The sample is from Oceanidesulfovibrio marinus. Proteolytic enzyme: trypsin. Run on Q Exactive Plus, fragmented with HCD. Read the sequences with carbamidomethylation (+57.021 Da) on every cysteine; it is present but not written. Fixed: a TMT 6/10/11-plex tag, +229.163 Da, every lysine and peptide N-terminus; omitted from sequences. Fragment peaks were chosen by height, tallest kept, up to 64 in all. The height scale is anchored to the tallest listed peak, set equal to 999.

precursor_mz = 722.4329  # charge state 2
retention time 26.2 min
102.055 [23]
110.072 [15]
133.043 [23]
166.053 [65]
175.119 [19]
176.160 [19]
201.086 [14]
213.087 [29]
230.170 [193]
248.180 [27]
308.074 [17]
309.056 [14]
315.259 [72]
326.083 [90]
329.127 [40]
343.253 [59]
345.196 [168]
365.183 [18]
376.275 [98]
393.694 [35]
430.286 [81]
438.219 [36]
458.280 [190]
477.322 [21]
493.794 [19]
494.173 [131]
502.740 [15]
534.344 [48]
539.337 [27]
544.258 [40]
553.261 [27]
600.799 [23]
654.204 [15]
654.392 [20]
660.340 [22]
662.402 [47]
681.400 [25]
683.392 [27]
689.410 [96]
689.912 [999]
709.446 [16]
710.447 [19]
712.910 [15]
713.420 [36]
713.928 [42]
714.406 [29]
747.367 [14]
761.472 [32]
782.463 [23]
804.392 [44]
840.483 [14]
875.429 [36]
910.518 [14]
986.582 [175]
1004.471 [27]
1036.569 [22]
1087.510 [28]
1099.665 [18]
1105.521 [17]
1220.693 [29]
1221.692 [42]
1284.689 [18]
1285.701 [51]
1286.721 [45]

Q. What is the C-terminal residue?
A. Lysine, i.e. K.

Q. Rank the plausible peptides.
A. DIPQVQGTK (prob. 99%)

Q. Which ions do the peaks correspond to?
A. 376.275 is y1; 477.322 is y2; 534.344 is y3; 662.402 is y4; 761.472 is y5; 986.582 is y7; 493.794 is y7²⁺; 1099.665 is y8; 345.196 is b1; 458.280 is b2; 683.392 is b4; 782.463 is b5; 910.518 is b6; 430.286 is a2; 713.420 is precursor-H2O²⁺; 230.170 is tag ion; 713.928 is precursor-H2O²⁺ 13C

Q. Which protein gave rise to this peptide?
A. 4-hydroxy-tetrahydrodipicolinate synthase (dapA, A0A6P1ZDE2), residues 154 to 162.

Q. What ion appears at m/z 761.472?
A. m/z: 761.472 | Ion: y5 | Description: the last 5 residues (VQGTK), charge 1+

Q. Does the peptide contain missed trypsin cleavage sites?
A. It has none.

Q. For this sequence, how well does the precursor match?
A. m/z calculated: 722.4322. Resulting error: +1.0 ppm.